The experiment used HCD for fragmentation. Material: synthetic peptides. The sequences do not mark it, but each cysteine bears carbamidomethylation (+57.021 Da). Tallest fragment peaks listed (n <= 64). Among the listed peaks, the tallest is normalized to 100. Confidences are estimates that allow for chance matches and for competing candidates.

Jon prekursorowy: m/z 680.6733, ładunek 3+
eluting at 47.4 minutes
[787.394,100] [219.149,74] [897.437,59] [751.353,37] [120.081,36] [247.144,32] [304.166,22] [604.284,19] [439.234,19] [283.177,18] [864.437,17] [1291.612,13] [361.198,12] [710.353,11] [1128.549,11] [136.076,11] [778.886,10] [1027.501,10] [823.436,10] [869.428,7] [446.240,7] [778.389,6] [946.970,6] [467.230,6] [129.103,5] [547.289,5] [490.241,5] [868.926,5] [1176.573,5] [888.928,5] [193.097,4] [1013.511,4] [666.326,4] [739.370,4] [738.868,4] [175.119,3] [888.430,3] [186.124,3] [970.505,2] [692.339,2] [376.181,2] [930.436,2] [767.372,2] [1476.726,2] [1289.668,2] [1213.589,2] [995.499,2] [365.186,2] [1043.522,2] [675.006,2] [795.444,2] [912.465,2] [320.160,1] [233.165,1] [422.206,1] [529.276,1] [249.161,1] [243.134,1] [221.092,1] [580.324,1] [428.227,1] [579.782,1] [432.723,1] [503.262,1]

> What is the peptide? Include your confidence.
FVGYPGKYTYLFNEWR [99%]

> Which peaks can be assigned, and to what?
120.081,Imm-F
136.076,Imm-Y
175.119,y1+
186.124,internal GK
193.097,internal GY-CO
219.149,a2+
221.092,internal GY
247.144,b2+
283.177,internal PGK
304.166,b3+
320.160,internal VGY
361.198,y2+
376.181,y5++
432.723,y6++
439.234,a4+
446.240,internal YPGK
467.230,b4+
490.241,y3+
547.289,internal PGKYT
579.782,b10-H2O++
604.284,y4+
710.353,y10++
738.868,y11++
739.370,y11++ iso1
751.353,y5+
767.372,b13-NH3++
778.389,y12-H2O++
778.886,y12-NH3++
787.394,y12++
864.437,y6+
868.926,y13++
869.428,y13++ iso1
888.430,y14-H2O++
888.928,y14-NH3++
897.437,y14++
912.465,b8+
946.970,y15++
995.499,b9-H2O+
1013.511,b9+
1027.501,y7+
1128.549,y8+
1176.573,b10+
1289.668,b11+
1291.612,y9+
1476.726,y11+